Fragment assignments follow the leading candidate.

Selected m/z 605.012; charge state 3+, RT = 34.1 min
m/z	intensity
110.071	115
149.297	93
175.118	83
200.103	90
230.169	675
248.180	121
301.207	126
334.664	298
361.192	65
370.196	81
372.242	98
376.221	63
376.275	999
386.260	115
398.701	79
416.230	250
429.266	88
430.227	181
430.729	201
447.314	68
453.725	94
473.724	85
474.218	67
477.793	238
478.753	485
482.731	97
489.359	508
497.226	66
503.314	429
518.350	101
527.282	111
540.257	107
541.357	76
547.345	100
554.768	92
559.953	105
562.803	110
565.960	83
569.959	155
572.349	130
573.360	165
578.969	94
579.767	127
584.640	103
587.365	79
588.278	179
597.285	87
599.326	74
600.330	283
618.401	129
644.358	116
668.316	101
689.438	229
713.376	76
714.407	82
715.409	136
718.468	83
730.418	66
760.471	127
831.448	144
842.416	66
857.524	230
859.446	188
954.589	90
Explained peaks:
376.275 y1 +K[TMT6plex]
489.359 y2 +L
618.401 y3 +E
689.438 y4 +A
760.471 y5 +A
857.524 y6 +P
429.266 y6 2+
954.589 y7 +P
477.793 y7 2+
859.446 b6
430.227 b6 2+
478.753 b7 2+ +P
527.282 b8 2+ +P
562.803 b9 2+ +A
713.376 b5-NH3
842.416 b6-NH3
831.448 a6
599.326 p-NH3 3+
230.169 intact tag
Best match: [TMT6plex]-RAEGSEPPAAELK[TMT6plex], high, 99%
Formula: C73[13C]8H135N19[15N]2O25
Monoisotopic mass: 1812.0147 Da
Matched intensity: 47%
Cleavages seen: 7 of 12
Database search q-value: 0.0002
Source protein: Transmembrane protein 237 (Tmem237, Q3V0J1)

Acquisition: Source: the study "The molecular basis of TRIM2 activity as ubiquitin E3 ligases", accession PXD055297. The study's record names Homo sapiens and Mus musculus. The sample: method: TMT isobaric labelling, high pH reversed-phase fractionation, nanoLC-MS/MS DDA; fraction: fraction 7. Proteolysis: trypsin. The data were collected using HCD fragmentation.